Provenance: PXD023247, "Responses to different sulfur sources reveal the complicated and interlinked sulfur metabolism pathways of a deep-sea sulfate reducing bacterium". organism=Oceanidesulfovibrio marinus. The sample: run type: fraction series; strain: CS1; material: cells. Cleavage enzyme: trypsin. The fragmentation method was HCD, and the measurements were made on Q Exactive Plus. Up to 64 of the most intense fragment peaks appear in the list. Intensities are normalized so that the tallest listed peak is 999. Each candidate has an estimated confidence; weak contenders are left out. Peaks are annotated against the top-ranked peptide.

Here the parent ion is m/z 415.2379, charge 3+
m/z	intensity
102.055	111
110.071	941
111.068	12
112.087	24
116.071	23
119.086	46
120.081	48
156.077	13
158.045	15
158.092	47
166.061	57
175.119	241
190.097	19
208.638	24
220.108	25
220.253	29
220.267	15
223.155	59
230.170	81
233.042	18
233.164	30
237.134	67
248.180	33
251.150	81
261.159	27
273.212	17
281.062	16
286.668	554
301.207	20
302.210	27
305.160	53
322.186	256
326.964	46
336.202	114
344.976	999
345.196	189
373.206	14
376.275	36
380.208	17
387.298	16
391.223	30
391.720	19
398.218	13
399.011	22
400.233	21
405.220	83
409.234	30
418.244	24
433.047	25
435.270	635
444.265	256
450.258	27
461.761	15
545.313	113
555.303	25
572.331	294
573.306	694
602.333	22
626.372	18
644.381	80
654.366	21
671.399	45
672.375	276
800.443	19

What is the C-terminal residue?
Arginine (R).

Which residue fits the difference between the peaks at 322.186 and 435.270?
The gap equals 113.084 and corresponds to leucine or isoleucine (L/I), which has a residue mass of 113.084.

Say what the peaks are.
175.119 → y1
322.186 → y2
435.270 → y3
572.331 → y4
286.668 → y4^2
671.399 → y5
336.202 → y5^2
800.443 → y6
450.258 → y7^2
345.196 → b1
444.265 → b2
573.306 → b3
672.375 → b4
405.220 → b5^2
461.761 → b6^2
158.092 → y1-17
305.160 → y2-17
418.244 → y3-17
391.720 → y6-18^2
654.366 → b4-18
545.313 → a3
644.381 → a4
409.234 → prec-18^3
223.155 → HL-28 internal
233.164 → LF-28 internal
237.134 → VH internal
251.150 → HL internal
261.159 → LF internal
398.218 → HLF internal
102.055 → imm E
110.071 → imm H
112.087 → imm R-17
120.081 → imm F
230.170 → tag ion

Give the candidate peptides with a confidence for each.
* [TMT6plex]-DVEVHLFR (very strong)

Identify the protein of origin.
Uncharacterized protein (DQK91_07170, A0A6P1ZM83), residues 32 to 39.

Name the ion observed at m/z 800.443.
What appears at m/z 800.443 is y6, namely the last 6 residues (EVHLFR), charge 1+.